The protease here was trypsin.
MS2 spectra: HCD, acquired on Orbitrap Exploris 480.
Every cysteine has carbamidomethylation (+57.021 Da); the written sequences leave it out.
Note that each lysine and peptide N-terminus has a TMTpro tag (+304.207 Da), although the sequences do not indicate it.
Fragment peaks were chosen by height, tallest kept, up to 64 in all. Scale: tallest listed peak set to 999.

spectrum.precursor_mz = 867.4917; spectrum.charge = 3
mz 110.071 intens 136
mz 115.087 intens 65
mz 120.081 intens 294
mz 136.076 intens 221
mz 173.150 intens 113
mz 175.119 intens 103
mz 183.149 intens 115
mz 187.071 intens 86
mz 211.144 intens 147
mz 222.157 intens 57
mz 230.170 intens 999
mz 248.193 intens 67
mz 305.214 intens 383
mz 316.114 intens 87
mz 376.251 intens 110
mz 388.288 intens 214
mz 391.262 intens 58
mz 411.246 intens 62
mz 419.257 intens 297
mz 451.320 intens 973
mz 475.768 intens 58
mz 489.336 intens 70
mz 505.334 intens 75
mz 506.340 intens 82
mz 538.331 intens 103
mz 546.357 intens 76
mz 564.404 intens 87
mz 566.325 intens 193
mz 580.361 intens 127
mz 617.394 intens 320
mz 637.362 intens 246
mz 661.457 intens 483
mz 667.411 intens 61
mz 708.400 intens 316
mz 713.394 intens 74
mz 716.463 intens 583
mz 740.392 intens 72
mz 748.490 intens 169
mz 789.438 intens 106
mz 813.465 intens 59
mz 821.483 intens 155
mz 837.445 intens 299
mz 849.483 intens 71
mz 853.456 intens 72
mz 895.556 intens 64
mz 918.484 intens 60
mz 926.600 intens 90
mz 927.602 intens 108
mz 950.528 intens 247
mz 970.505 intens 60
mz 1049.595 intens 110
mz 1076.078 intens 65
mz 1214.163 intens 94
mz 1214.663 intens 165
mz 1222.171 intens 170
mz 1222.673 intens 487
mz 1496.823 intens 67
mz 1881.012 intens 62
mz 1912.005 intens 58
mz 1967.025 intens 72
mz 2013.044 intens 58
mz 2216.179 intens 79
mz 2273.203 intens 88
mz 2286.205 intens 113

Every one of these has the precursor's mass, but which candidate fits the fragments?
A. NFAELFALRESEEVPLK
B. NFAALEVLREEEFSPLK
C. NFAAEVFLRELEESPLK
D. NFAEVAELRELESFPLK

NFAALEVLREEEFSPLK, candidate B. b and y ions matched: 7 for A, 14 for B, 10 for C and 9 for D.

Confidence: 99%
Peak labels: imm F 120.081; tag ion 305.214; a1 391.262; b1 419.257; y1 451.320; a2 538.331; y2 564.404; b2 566.325; b3 637.362; y3 661.457; b4 708.400; y4 748.490; b5 821.483; b12²⁺ 853.456; y5 895.556; b13-NH3²⁺ 918.484; b6 950.528; b14²⁺ 970.505; b7 1049.595